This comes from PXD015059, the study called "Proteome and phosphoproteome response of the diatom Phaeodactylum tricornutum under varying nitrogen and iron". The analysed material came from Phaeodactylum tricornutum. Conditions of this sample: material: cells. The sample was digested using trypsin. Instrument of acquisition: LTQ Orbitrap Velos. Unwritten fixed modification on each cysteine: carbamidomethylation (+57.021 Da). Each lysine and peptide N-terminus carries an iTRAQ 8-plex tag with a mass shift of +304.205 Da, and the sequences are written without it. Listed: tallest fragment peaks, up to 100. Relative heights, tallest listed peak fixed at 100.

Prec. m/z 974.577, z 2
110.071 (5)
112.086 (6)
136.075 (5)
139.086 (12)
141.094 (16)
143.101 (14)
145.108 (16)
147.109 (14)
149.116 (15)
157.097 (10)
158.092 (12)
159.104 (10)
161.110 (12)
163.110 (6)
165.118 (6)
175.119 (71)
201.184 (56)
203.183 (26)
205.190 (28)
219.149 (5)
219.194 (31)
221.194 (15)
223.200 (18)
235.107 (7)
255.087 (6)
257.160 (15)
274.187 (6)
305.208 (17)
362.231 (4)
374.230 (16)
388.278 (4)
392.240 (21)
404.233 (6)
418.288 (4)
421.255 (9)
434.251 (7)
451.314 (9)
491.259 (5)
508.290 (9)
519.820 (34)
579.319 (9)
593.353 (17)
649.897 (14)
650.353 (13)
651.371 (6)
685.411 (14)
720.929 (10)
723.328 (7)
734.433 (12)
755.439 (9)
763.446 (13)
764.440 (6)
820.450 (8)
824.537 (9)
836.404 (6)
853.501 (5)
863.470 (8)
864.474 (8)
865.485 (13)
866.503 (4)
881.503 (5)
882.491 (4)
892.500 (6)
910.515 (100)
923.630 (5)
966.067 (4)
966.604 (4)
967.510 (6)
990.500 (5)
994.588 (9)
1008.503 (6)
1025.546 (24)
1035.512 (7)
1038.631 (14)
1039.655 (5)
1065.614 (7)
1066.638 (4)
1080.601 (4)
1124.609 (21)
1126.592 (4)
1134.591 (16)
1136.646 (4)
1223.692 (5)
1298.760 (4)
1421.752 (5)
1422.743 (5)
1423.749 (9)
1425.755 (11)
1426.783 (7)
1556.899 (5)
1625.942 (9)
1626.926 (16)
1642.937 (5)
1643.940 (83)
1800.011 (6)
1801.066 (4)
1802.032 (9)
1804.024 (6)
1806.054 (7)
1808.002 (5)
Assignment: SKVDFIAASFVR (very high)
Molecular formula: C76[13C]14H146N22[15N]2O23
Calculated mass: 1947.1403 Da
Intensity explained: 36%
Cleavages seen: 11 of 11
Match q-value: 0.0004
Fragment ions:
ion	m/z
Imm-R-NH3	112.086
y1-NH3	158.092
y1	175.119
y2-NH3	257.160
y2	274.187
b1	392.240
y3-NH3	404.233
y3	421.255
y4-NH3	491.259
y4	508.290
y5	579.319
b6 2+	649.897
y6	650.353
b7 2+	685.411
b8 2+	720.929
b9-H2O 2+	755.439
y7	763.446
b9 2+	764.440
b2	824.537
y8-H2O	892.500
y8	910.515
b3	923.630
prec-NH3 2+	966.067
y9-NH3	1008.503
y9	1025.546
b4	1038.631
y10	1124.609
y11	1556.899